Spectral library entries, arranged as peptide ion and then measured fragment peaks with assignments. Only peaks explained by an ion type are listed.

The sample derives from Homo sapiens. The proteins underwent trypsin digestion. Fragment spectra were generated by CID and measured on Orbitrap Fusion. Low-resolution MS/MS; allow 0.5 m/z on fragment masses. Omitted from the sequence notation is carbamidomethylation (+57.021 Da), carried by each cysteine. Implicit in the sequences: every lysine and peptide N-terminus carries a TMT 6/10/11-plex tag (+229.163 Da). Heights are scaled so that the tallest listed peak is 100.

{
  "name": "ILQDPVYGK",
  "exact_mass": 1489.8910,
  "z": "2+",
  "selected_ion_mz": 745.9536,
  "mass_to_charge": [792.36,699.39,736.95,1148.36,700.58,907.21,343.33,376.27,584.37,695.46,456.35],
  "intensity": [100,96,75,17,16,14,13,13,12,11,11],
  "assignment": ["y5","b4","p-H2O^2","y8","b4 isotope","y6","b1","y1","b3","y4","b2"]
}
Probability: 99%

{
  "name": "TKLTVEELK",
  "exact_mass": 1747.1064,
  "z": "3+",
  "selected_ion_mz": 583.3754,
  "mass_to_charge": [565.74,376.34,577.51,451.82,630.41,501.54,557.12,489.36,747.32,687.00,618.30],
  "intensity": [100,81,71,68,66,49,45,33,31,30,25],
  "assignment": ["b6^2","y1","p-H2O^3","b4^2","b7^2","b5^2","b6-H2O^2","y2","y4","b8^2","y3"]
}
Probability: 99%

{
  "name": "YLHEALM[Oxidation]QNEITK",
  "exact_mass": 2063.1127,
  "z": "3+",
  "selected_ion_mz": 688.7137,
  "mass_to_charge": [738.28,794.77,477.64,552.79,616.71,590.55,479.00,422.67,833.37,719.43,643.43,843.34,591.62],
  "intensity": [100,72,67,46,45,38,34,32,19,18,14,12,11],
  "assignment": ["b10^2","b11^2","y2","b7^2","b8^2","y3","b6^2","b5^2","y5","y4","b3","b5","y3 isotope"]
}
Probability: 99%

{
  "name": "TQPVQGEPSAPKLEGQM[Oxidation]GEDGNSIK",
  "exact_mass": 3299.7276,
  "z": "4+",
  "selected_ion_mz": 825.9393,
  "mass_to_charge": [778.28,1166.99,961.16,376.33,655.46,489.43,1038.58,576.42,459.32,1054.00,1127.54,747.51,690.55,693.28,766.49,420.98,896.93],
  "intensity": [100,69,45,31,29,29,27,23,18,17,13,12,12,12,11,10,10],
  "assignment": ["y18^3","y18^2","b14^2","y1","b4","y2","a8","y3","b2","b16^2","b17^2","y5","y4","y15^3","b5-NH3","b6^2","b13^2"]
}
Probability: 99%